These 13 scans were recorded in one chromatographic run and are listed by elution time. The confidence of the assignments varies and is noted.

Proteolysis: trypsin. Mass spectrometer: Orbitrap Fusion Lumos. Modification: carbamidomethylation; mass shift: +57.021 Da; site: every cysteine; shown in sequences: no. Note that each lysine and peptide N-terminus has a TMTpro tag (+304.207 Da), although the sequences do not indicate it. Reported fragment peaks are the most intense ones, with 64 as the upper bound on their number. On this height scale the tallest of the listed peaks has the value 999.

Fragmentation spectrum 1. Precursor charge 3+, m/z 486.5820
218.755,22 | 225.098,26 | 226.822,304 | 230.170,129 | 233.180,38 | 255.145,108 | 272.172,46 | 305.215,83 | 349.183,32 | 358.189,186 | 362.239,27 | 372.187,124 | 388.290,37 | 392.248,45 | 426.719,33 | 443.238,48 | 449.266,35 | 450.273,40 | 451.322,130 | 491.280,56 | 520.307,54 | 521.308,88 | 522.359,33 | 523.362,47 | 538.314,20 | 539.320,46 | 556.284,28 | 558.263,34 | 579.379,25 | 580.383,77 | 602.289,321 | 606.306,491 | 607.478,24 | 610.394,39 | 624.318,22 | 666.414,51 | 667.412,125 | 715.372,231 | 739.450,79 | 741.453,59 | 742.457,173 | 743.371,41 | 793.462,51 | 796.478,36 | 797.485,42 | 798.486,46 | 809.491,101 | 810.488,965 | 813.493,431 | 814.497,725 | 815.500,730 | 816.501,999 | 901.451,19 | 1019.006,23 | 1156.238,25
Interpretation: GEDHINN[+0.9840]TPR (prob. 0.60); GEDHIN[+0.9840]NTPR (prob. 0.35)
Positional isomers that this scan does not fully resolve.
Precursor neutral mass: 1456.724 Da
Peak annotations (top candidate): 255.145 is y2-NH3, 272.172 is y2, 305.215 is whole tag, 349.183 is y6-H2O^2+, 358.189 is y6^2+, 362.239 is b1, 372.187 is b4^2+, 426.719 is y7^2+, 491.280 is b2, 602.289 is y5, 606.306 is b3, 715.372 is y6, 743.371 is b4

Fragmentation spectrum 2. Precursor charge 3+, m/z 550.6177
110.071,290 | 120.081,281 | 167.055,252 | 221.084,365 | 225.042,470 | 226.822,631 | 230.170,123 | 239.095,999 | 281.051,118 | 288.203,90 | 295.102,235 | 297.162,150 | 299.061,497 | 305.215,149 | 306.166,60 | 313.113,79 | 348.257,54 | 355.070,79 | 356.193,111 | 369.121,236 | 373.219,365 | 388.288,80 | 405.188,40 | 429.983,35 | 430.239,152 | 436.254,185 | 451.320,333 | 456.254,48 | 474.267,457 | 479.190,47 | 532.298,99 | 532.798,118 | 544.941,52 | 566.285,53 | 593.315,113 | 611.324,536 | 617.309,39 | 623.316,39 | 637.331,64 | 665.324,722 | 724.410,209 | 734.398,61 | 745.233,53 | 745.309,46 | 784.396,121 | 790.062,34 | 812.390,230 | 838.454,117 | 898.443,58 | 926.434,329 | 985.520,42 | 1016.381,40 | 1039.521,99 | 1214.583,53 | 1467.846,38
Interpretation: MNN[+0.9840]FNLHTPTR (prob. 0.70); MN[+0.9840]NFNLHTPTR (prob. 0.25)
Positional isomers that this scan does not fully resolve.
Precursor neutral mass: 1648.831 Da
Peak annotations (top candidate): 110.071 is imm H, 120.081 is imm F, 297.162 is y5-H2O^2+, 305.215 is whole tag, 306.166 is y5^2+, 356.193 is y3-NH3, 373.219 is y3, 436.254 is b1, 456.254 is y4-H2O, 474.267 is y4, 544.941 is parent-NH3^3+, 593.315 is y5-H2O, 611.324 is y5, 637.331 is a3, 665.324 is b3, 724.410 is y6, 784.396 is a4, 812.390 is b4, 838.454 is y7, 898.443 is a5, 926.434 is b5, 985.520 is y8, 1039.521 is b6, 1214.583 is y10

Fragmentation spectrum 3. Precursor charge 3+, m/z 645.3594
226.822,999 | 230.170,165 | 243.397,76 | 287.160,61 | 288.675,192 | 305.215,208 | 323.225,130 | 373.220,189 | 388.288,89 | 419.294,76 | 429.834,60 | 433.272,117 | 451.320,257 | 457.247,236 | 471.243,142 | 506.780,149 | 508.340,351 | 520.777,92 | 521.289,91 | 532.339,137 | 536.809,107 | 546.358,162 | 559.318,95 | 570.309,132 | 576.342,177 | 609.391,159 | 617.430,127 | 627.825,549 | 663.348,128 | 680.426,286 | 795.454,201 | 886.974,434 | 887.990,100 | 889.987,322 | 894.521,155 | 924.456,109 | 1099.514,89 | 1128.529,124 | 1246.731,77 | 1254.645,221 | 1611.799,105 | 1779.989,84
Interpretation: RDW[+15.9949]YVVDATGK (prob. 0.75); other (prob. 0.25)
Precursor neutral mass: 1933.056 Da
Peak annotations: 288.675 is b2^2+, 305.215 is whole tag, 451.320 is y1, 471.243 is b4^2+, 508.340 is y2, 520.777 is b5^2+, 559.318 is b2-NH3, 570.309 is b6^2+, 576.342 is b2, 609.391 is y3, 627.825 is b7^2+, 663.348 is b8^2+, 680.426 is y4, 795.454 is y5, 894.521 is y6, 924.456 is b4-NH3, 1254.645 is b7

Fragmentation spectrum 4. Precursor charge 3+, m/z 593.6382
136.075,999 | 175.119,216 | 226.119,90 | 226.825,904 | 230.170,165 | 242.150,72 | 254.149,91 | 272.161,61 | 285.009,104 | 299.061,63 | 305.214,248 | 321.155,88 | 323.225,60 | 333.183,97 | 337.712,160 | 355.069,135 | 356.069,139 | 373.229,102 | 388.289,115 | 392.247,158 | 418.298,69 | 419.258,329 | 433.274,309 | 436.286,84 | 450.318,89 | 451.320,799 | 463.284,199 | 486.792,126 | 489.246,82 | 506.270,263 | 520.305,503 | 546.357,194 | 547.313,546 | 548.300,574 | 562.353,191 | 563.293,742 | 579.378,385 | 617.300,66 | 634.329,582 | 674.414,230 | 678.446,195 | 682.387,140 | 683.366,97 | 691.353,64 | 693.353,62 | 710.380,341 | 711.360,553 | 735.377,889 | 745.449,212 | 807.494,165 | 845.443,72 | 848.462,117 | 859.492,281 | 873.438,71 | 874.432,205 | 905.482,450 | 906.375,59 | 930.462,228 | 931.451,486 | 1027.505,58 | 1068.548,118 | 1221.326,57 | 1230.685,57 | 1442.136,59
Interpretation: NQ[+0.9840]YYGITAGPAYR (prob. 0.95)
Mods: deamidation on Q2
Monoisotopic mass: 1777.8960 Da
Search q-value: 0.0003
Precursor neutral mass: 1777.893 Da
Peak annotations: 136.075 is imm Y, 175.119 is y1, 226.119 is int(AGP), 254.149 is int(GIT-H2O), 272.161 is int(GIT), 305.214 is whole tag, 321.155 is y2-NH3, 419.258 is b1, 489.246 is y4-NH3, 506.270 is y4, 520.305 is a2, 548.300 is b2, 563.293 is y5, 617.300 is y6-NH3, 634.329 is y6, 683.366 is a3, 693.353 is b3-H2O, 711.360 is b3, 735.377 is y7, 848.462 is y8, 874.432 is b4, 905.482 is y9, 931.451 is b5, 1027.505 is b6-NH3, 1068.548 is y10

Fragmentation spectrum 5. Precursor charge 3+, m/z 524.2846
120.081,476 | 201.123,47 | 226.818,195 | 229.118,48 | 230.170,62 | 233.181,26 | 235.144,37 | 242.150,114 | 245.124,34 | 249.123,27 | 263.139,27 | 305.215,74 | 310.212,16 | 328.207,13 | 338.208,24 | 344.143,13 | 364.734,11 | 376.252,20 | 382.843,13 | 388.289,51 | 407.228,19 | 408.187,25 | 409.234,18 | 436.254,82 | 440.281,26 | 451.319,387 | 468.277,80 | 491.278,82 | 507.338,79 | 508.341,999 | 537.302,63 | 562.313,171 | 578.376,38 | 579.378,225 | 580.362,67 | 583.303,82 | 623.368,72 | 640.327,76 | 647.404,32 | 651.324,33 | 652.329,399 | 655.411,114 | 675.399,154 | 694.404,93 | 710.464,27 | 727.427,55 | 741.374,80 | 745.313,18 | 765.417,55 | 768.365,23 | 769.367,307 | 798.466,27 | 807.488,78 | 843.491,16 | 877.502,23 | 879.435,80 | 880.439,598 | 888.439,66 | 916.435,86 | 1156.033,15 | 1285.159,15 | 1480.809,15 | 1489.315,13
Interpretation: YN[+0.9840]GEFFGK (prob. 0.99)
Mods: deamidation on N2
Monoisotopic mass: 1569.8324 Da
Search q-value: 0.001
Precursor neutral mass: 1569.832 Da
Peak annotations: 120.081 is imm F, 305.215 is whole tag, 328.207 is y3^2+, 440.281 is a1, 451.319 is y1, 468.277 is b1, 508.341 is y2, 583.303 is b2, 640.327 is b3, 655.411 is y3, 741.374 is a4, 769.367 is b4, 888.439 is a5, 916.435 is b5

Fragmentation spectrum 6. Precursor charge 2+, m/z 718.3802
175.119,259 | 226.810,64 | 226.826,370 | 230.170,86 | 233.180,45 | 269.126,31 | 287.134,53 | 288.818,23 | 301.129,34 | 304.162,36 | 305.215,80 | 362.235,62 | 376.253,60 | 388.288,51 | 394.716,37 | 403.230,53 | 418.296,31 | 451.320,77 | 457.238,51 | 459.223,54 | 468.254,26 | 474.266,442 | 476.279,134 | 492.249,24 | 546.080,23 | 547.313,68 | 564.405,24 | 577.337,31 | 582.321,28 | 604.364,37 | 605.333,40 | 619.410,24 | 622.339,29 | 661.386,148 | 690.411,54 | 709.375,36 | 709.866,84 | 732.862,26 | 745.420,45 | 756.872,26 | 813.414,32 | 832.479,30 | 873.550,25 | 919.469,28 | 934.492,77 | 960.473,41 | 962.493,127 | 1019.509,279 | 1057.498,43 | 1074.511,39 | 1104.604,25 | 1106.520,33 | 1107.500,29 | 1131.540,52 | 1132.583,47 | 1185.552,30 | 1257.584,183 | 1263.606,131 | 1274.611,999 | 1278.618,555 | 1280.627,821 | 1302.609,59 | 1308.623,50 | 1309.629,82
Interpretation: GNFD[-18.0106]LEGLER (prob. 0.50); GNFDLE[-18.0106]GLER (prob. 0.30); other (prob. 0.20)
Positional isomers that this scan does not fully resolve.
Precursor neutral mass: 1434.746 Da
Peak annotations (top candidate): 175.119 is y1, 287.134 is y2-NH3, 304.162 is y2, 305.215 is whole tag, 362.235 is b1, 457.238 is y4-NH3, 474.266 is y4, 476.279 is b2, 605.333 is b3-H2O, 709.375 is parent-H2O^2+, 709.866 is parent-NH3^2+, 813.414 is y7, 934.492 is a6, 960.473 is y8, 962.493 is b6, 1019.509 is b7, 1057.498 is y9-NH3, 1074.511 is y9, 1104.604 is a8, 1132.583 is b8

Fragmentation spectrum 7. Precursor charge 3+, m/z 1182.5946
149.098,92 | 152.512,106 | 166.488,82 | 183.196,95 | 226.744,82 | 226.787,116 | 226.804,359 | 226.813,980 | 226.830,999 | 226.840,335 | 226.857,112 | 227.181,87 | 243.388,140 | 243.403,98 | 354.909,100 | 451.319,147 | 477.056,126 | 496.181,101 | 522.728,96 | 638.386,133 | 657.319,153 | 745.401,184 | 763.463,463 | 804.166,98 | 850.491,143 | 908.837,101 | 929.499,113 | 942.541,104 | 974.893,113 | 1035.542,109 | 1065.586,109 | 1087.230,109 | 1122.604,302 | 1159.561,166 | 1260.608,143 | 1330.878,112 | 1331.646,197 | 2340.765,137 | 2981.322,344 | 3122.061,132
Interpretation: YGIYQDDTASTNVFTGNTGIGTNSPNTK isolated at M+1 (prob. 0.90)
Mods: only the fixed ones
Monoisotopic mass: 3543.7615 Da
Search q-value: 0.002
Precursor neutral mass: 3544.762 Da (M+1 peak)
Peak annotations: 451.319 is y1, 638.386 is b3, 745.401 is y12-H2O^2+, 763.463 is y4, 850.491 is y5, 929.499 is b5, 1065.586 is y7, 1122.604 is y8, 1159.561 is b7, 1260.608 is b8, 1331.646 is b9

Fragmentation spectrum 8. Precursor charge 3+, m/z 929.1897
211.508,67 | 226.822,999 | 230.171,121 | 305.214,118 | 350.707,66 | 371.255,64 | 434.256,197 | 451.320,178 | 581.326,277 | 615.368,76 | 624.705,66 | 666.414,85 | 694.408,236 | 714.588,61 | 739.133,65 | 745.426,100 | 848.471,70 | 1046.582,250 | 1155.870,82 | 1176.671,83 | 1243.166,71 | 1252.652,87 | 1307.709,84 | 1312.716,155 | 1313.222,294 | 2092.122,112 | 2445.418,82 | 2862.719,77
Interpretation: EFIPAVEEGFKEQTVK with a sodium ion in place of a proton (+21.982 Da) (unlocalised) (prob. 0.40); other (prob. 0.60)
Precursor neutral mass: 2784.547 Da
Peak annotations: 305.214 is whole tag, 434.256 is b1, 451.320 is y1, 581.326 is b2, 666.414 is a3, 694.408 is b3, 848.471 is y9^2+, 1046.582 is y13^2+, 1176.671 is y15^2+

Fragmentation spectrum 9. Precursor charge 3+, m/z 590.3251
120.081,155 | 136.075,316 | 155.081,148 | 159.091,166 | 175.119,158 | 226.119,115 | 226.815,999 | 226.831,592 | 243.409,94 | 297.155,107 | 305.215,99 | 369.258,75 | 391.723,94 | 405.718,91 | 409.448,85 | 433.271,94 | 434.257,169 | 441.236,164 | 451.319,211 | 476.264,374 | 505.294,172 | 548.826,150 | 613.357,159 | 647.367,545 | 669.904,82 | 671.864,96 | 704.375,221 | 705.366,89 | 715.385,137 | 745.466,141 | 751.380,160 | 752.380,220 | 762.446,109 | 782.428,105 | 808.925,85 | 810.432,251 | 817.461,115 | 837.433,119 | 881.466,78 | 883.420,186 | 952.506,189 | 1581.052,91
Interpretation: EVGGYAALLN[+0.9840]GLMR (prob. 0.90)
Mods: deamidation on N10
Monoisotopic mass: 1767.9514 Da
Precursor neutral mass: 1767.953 Da
Peak annotations: 136.075 is imm Y, 175.119 is y1, 305.215 is whole tag, 434.257 is b1, 476.264 is y4, 647.367 is b4, 704.375 is y6, 810.432 is b5, 817.461 is y7, 881.466 is b6, 952.506 is b7

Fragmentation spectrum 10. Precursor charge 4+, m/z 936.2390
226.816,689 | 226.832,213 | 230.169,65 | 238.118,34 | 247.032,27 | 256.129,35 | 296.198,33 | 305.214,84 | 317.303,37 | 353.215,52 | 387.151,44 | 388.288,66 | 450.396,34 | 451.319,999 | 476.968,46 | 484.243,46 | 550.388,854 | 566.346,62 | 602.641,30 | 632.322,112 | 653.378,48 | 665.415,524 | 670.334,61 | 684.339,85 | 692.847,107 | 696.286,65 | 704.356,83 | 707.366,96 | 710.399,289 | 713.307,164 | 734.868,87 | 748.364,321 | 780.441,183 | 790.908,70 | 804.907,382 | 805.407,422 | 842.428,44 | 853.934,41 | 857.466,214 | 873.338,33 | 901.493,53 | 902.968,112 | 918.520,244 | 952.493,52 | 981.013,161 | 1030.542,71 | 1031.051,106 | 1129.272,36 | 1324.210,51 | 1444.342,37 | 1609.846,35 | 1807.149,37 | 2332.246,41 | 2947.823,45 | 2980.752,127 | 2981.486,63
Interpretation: GAHALW[+31.9898]EEHQIPVVGVPGTIDNDIFGSDK (prob. 0.35); other (prob. 0.65)
Precursor neutral mass: 3740.927 Da
Peak annotations: 238.118 is int(PGT-H2O), 256.129 is int(PGT), 296.198 is int(PVV), 305.214 is whole tag, 353.215 is int(PVVG), 451.319 is y1, 484.243 is int(PGTID), 566.346 is y2, 653.378 is y3, 684.339 is b9^2+, 710.399 is y4, 748.364 is b10^2+, 804.907 is b11^2+, 805.407 is b11^2+ M+1, 857.466 is y5, 902.968 is b13^2+, 952.493 is b14^2+, 981.013 is b15^2+, 1030.542 is b16^2+, 1031.051 is b16^2+ M+1

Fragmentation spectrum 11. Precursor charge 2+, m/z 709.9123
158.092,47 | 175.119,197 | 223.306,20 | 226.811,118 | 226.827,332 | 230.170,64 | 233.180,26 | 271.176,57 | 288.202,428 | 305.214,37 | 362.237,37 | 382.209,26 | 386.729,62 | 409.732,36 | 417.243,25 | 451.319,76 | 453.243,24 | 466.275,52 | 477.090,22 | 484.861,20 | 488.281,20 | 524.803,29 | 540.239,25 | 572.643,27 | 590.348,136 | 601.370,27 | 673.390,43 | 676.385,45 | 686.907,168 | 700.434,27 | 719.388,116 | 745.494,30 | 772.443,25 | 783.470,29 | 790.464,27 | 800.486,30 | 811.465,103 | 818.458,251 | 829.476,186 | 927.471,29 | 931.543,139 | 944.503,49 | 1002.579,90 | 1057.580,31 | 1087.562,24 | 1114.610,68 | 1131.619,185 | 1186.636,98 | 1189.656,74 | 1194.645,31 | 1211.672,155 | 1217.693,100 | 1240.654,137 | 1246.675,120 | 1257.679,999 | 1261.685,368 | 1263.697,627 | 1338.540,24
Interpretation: GIDT[+27.9949]VLAELR (prob. 0.90)
Mods: formylation on T4
Monoisotopic mass: 1417.8101 Da
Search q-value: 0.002
Precursor neutral mass: 1417.810 Da
Peak annotations: 158.092 is y1-NH3, 175.119 is y1, 271.176 is y2-NH3, 288.202 is y2, 305.214 is whole tag, 362.237 is b1, 417.243 is y3, 488.281 is y4, 590.348 is b3, 601.370 is y5, 700.434 is y6, 719.388 is b4, 790.464 is a5, 811.465 is y7-H2O, 818.458 is b5, 829.476 is y7, 927.471 is y8-NH3, 931.543 is b6, 944.503 is y8, 1002.579 is b7, 1057.580 is y9, 1131.619 is b8

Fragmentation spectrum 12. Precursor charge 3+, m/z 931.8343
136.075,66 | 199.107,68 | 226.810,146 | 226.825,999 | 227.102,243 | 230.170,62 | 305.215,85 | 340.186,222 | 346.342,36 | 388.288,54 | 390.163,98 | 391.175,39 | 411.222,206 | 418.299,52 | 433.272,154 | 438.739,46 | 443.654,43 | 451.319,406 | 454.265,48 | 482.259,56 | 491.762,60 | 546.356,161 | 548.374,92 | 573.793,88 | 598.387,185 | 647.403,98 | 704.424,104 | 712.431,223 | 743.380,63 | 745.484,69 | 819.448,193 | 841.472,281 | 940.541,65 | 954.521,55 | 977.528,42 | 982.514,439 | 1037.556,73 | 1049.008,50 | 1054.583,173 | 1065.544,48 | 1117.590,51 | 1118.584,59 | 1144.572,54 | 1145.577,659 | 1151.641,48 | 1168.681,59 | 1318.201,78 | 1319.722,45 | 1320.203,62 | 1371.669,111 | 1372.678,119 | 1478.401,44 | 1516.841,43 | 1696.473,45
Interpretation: QITGN[+0.9840]YYPELAALNVENFK (prob. 0.99)
Mods: deamidation on N5
Monoisotopic mass: 2792.4882 Da
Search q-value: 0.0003
Precursor neutral mass: 2792.481 Da
Peak annotations: 136.075 is imm Y, 199.107 is int(PE-CO), 227.102 is int(PE), 305.215 is whole tag, 340.186 is int(PEL), 390.163 is int(YPE), 411.222 is int(PELA), 433.272 is b1, 451.319 is y1, 482.259 is int(PELAA), 546.356 is b2, 598.387 is y2, 647.403 is b3, 704.424 is b4, 712.431 is y3, 819.448 is b5, 841.472 is y4, 940.541 is y5, 954.521 is a6, 982.514 is b6, 1037.556 is y6-NH3, 1054.583 is y6, 1065.544 is y16-NH3^2+, 1117.590 is a7, 1118.584 is a7 M+1, 1145.577 is b7, 1371.669 is b9, 1372.678 is b9 M+1

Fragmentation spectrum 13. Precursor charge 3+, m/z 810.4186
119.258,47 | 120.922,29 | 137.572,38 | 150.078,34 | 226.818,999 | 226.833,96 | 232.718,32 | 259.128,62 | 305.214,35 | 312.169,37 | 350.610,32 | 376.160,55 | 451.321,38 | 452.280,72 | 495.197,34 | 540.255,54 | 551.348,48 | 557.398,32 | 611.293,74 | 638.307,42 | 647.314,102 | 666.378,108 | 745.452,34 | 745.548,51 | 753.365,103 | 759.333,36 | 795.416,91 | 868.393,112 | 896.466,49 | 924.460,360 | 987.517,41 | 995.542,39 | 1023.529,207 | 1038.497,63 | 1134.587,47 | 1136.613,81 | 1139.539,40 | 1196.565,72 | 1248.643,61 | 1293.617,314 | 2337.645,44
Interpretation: FVDEEVLPGTGLDAAAFW[+31.9898]R (prob. 0.90)
Mods: dioxidation on W18
Monoisotopic mass: 2428.2235 Da
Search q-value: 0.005
Precursor neutral mass: 2428.234 Da
Peak annotations: 305.214 is whole tag, 376.160 is y2-NH3, 452.280 is b1, 540.255 is y3, 551.348 is b2, 611.293 is y4, 638.307 is y12-H2O^2+, 647.314 is y12^2+, 666.378 is b3, 753.365 is y6, 795.416 is b4, 868.393 is y7, 896.466 is a5, 924.460 is b5, 1023.529 is b6, 1038.497 is y9, 1136.613 is b7, 1139.539 is y10, 1196.565 is y11, 1293.617 is y12